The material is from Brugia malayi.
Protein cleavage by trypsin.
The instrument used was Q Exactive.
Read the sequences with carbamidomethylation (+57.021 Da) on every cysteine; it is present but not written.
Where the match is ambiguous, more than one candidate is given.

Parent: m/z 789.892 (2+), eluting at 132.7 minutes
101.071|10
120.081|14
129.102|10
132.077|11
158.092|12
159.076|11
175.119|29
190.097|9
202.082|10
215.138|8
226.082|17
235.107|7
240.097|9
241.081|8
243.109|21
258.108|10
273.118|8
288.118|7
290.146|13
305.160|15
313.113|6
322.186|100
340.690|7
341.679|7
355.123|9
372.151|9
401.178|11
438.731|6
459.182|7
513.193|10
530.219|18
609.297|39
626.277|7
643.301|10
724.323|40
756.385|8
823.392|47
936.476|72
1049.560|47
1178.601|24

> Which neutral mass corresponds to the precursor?
1577.769 Da, the result of (m/z minus 1.00728) times 2.

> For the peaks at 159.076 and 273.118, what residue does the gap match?
A residue mass of 114.043, that of asparagine (N), matches the observed gap of 114.042.

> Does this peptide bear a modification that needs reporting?
Nope.

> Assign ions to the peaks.
175.119: y1; 322.186: y2; 609.297: y5; 724.323: y6; 823.392: y7; 936.476: y8; 1049.560: y9; 1178.601: y10; 159.076: b2; 273.118: b3; 401.178: b4; 530.219: b5; 643.301: b6; 756.385: b7; 158.092: y1-NH3; 305.160: y2-NH3; 513.193: b5-NH3; 626.277: b6-NH3; 202.082: internal SN; 240.097: internal QE-H2O; 243.109: internal NQ; 258.108: internal QE; 288.118: internal DAT; 372.151: internal NQE; 459.182: internal SNQE; 101.071: immonium Q; 120.081: immonium F

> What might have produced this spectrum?
ASNQEILVDATDFR [secure, 99%]